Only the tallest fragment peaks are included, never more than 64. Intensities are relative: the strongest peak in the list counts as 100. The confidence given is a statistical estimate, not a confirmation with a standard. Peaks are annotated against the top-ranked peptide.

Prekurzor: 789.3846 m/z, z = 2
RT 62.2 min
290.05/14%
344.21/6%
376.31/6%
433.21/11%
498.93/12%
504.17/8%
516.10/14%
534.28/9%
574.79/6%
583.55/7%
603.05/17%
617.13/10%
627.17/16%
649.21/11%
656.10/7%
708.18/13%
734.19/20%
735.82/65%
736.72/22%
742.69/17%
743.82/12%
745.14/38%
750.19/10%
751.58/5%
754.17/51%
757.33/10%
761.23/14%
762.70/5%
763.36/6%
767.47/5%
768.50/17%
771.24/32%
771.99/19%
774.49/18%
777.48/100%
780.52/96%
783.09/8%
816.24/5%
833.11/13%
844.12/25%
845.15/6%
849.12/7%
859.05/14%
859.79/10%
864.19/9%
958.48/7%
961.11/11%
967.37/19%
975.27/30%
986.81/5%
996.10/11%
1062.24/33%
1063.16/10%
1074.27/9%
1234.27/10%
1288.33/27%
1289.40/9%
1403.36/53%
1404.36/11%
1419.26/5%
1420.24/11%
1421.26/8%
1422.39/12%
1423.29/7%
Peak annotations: 290.05 y2; 516.10 y4; 603.05 y5; 734.19 y6; 833.11 y7; 961.11 y8; 1074.27 y9; 1234.27 y10; 344.21 b1; 504.17 b2; 617.13 b3; 745.14 b4; 844.12 b5; 975.27 b6; 1062.24 b7; 1288.33 b9; 1403.36 b10; 498.93 y4-NH3; 780.52 p-H2O++; 845.15 b5 iso1; 1063.16 b7 iso1; 1289.40 b9 iso1; 1404.36 b10 iso1
First choice: [TMT6plex]-NC[Carbamidomethyl]LQVMSPEDR, 99%
Mass error: +0.4 ppm | Cleavages seen: 9 of 10 | Source protein: Rab9 effector protein with kelch motifs (Rabepk, Q8VCH5) | Protein positions: 122-132 | Precursor neutral mass: 1576.755 Da

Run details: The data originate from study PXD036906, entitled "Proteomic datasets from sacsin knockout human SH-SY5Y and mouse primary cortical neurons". The sample under study is from Mus musculus. Proteins were digested with trypsin. The data were collected using CID fragmentation. Fragment tolerance: 0.5 m/z.